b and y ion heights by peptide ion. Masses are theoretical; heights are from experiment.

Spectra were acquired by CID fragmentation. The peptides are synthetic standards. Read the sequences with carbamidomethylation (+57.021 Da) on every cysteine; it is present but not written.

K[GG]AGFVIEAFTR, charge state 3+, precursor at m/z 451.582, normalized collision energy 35
157.595	1	b2²⁺
175.119	10	y1
212.121	4	y3²⁺
247.640	4	y4²⁺
276.167	23	y2
309.174	4	b5²⁺
312.161	29	y5²⁺
314.182	5	b2
365.716	79	b6²⁺
368.703	35	y6²⁺
371.204	2	b3
418.237	3	y7²⁺
423.235	100	y3
430.237	86	b7²⁺
465.756	68	b8²⁺
494.272	91	y4
518.272	7	b4
520.282	3	y9²⁺
539.290	11	b9²⁺
555.801	2	y10²⁺
589.814	13	b10²⁺
617.341	99	b5
623.315	94	y5
730.425	40	b6
736.399	5	y6
859.467	6	b7
930.504	1	b8

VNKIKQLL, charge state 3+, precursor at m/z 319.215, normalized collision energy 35
132.102	22	y1
214.119	13	b2
245.186	1	y2
292.200	4	b5²⁺
307.715	5	y5²⁺
342.214	1	b3
356.229	5	b6²⁺
371.763	12	y6²⁺
412.771	77	b7²⁺
428.784	100	y7²⁺
455.298	3	b4
501.340	4	y4
614.424	1	y5

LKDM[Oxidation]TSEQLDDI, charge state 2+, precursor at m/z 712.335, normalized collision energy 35
242.186	3	b2
247.129	7	y2
357.213	2	b3
362.156	4	y3
411.189	2	b7²⁺
475.240	14	y4
504.249	5	b4
531.760	3	b9²⁺
589.274	28	b10²⁺
603.298	15	y5
605.296	14	b5
646.787	100	b11²⁺
655.793	11	y11²⁺
692.328	12	b6
732.341	5	y6
819.373	5	y7
821.371	15	b7
920.421	4	y8
949.430	25	b8
1062.514	30	b9
1067.456	1	y9
1177.541	22	b10
1182.483	9	y10
1292.568	4	b11

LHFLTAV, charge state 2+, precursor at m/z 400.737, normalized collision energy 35
118.086	11	y1
189.123	15	y2
251.150	6	b2
290.171	6	y3
342.197	13	b6²⁺
344.195	2	y6²⁺
511.303	9	b4
550.324	4	y5
612.350	22	b5
683.388	100	b6

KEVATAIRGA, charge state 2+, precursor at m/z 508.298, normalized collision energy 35
258.145	11	b2
303.178	7	y3
357.213	15	b3
416.262	14	y4
428.250	14	b4
435.264	13	b8²⁺
463.775	16	b9²⁺
487.299	27	y5
529.298	4	b5
588.346	50	y6
600.335	4	b6
659.383	71	y7
713.419	4	b7
758.452	100	y8
869.520	6	b8
887.495	88	y9